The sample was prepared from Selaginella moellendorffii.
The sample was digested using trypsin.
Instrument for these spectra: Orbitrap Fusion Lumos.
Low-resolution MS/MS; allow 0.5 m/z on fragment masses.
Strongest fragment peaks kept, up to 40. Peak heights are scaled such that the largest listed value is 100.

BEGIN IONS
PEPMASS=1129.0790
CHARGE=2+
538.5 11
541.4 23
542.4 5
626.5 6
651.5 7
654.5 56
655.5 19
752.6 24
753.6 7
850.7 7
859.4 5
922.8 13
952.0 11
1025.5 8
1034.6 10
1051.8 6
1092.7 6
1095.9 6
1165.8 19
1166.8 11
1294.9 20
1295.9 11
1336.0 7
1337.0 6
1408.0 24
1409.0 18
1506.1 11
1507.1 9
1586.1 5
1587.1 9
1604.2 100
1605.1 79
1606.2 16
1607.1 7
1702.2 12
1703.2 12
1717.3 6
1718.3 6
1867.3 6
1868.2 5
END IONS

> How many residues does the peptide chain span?
The peptide has 20 residues.

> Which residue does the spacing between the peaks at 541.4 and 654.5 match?
It works out to 113.1, which fits leucine or isoleucine (L/I) (residue mass 113.1).

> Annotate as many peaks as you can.
538.5 [y4]; 651.5 [y5 +L]; 752.6 [y6 +T]; 922.8 [y8 +GL]; 1051.8 [y9 +E]; 1165.8 [y10 +N]; 1294.9 [y11 +E]; 1408.0 [y12 +L]; 1604.2 [y14 +PV]; 1717.3 [y15 +I]; 859.4 [y15++]; 952.0 [y17++ +GQ]; 1025.5 [y18++ +F]; 541.4 [b5]; 654.5 [b6 +I]; 850.7 [b8 +PV]; 1092.7 [b10 +LE]; 1336.0 [b12 +NE]; 1506.1 [b14 +GL]; 1867.3 [b17 +TLF]; 1586.1 [y14-H2O]; 1587.1 [y14-NH3]; 1702.2 [b16-H2O]; 626.5 [a6]; 542.4 [b5 M+1]; 655.5 [b6 M+1]; 753.6 [y6 M+1]; 1166.8 [y10 M+1]; 1295.9 [y11 M+1]; 1337.0 [b12 M+1]; 1409.0 [y12 M+1]; 1605.1 [y14 M+1]; 1718.3 [y15 M+1]; 1868.2 [b17 M+1]

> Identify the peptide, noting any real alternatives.
(pyro)-QPFGQIPVLENEGLTLFESR (99%)

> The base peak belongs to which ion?
m/z 1604.2 is labelled y14, which refers to the last 14 residues (PVLENEGLTLFESR), charge 1+.